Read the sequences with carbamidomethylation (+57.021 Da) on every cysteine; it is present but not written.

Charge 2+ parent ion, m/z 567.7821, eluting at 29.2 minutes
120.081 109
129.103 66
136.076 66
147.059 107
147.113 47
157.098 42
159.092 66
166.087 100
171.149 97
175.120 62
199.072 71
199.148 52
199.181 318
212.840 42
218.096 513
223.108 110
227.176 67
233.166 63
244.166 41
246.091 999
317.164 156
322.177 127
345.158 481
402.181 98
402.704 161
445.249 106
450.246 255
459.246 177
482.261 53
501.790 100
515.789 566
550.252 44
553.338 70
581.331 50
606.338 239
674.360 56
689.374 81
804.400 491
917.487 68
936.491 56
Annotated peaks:
  147.113 y1 +K
  244.166 y2 +P
  129.103 y1-H2O
  120.081 F immonium
  159.092 W immonium
Rank 1: GNWEEKFPK (fairly high)
Chemical formula: C53H75N13O15; Calculated mass: 1133.5506 Da; Cleavages seen: 2 of 8; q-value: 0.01; Precursor neutral mass: 1133.550 Da; Stretches of unproven order: G1-F7

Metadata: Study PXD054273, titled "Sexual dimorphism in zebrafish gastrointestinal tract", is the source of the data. Source species: Danio rerio. Conditions of this sample: material: gastrointestinal tract. Digestion protease: trypsin. Fragmentation was carried out by HCD, with Q Exactive HF as the instrument.